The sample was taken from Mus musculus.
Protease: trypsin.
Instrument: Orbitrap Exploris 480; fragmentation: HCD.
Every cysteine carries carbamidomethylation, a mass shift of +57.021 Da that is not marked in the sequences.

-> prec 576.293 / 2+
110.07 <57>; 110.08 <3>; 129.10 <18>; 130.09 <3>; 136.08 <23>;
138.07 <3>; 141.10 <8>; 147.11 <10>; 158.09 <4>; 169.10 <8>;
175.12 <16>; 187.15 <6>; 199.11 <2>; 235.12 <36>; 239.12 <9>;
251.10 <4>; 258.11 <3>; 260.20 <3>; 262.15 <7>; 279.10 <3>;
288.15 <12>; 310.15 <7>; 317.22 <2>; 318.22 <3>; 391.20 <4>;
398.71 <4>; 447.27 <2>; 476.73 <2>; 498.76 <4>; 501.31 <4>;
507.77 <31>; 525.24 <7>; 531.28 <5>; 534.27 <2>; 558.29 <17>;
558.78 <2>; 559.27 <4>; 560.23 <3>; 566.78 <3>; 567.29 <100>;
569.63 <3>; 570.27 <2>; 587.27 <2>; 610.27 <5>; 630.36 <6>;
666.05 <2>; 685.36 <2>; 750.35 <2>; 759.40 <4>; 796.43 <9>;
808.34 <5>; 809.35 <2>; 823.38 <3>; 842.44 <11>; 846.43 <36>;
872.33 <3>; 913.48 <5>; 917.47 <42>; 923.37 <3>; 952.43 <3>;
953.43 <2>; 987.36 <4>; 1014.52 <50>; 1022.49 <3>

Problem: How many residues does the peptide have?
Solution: Length: 10 residues.

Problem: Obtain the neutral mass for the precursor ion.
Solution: It is 1150.571 Da, since (m/z − 1.00728) × 2 gives that value.

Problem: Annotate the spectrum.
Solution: y1 (175.12), y4 (501.31), y5 (630.36), y6 (759.40), y7 (846.43), y8 (917.47), y9 (1014.52), y9++ (507.77), b2 (235.12), b7 (750.35), y1-NH3 (158.09), y9-H2O++ (498.76), b3-H2O (288.15), parent-H2O++ (567.29), internal PA-CO (141.10), internal PA (169.10), imm(H) (110.07)

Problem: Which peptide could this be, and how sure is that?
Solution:
1. HPASEEVNLR | 99%

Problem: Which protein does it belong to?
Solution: Protein mono-ADP-ribosyltransferase PARP4 (Parp4, E9PYK3), residues 325 to 334.